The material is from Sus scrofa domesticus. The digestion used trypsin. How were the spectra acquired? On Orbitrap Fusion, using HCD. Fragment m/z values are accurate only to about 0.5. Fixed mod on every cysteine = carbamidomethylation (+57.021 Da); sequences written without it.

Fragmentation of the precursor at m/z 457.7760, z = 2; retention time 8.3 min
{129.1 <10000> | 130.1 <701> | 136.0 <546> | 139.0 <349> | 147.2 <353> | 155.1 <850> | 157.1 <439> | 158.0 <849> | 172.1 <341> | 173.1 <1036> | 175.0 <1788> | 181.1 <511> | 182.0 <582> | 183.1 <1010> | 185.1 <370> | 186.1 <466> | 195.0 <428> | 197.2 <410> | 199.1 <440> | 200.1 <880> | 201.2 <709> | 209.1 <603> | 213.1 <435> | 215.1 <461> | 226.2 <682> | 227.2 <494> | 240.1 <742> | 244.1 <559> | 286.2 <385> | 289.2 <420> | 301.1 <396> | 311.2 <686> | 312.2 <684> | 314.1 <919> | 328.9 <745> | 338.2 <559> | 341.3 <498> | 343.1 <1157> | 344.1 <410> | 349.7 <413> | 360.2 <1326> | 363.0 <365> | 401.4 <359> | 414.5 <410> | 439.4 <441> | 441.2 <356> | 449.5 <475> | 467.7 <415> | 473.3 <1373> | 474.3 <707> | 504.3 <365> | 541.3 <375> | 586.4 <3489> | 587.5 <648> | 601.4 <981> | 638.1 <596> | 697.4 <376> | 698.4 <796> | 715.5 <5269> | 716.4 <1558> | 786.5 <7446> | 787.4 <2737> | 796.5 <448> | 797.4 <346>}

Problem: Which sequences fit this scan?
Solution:
* KAEIINAR [high, 99%]

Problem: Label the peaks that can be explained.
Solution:
y7: 786.5
y6: 715.5
y5: 586.4
y7 isotope: 787.4
y1: 175.0
y6 isotope: 716.4
y4: 473.3
y3: 360.2
y3-NH3: 343.1
b2-NH3: 183.1
b2: 200.1
y1-NH3: 158.0
y6-NH3: 698.4
b3-H2O: 311.2
y5 isotope: 587.5
y1-H2O: 157.1
y6-H2O: 697.4
a2: 172.1

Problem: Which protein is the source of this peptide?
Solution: Glutathione hydrolase 1 proenzyme (GGT1, P20735), residues 99 to 106 (not unique: other genes encoding it, 5).

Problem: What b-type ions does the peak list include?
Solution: b2.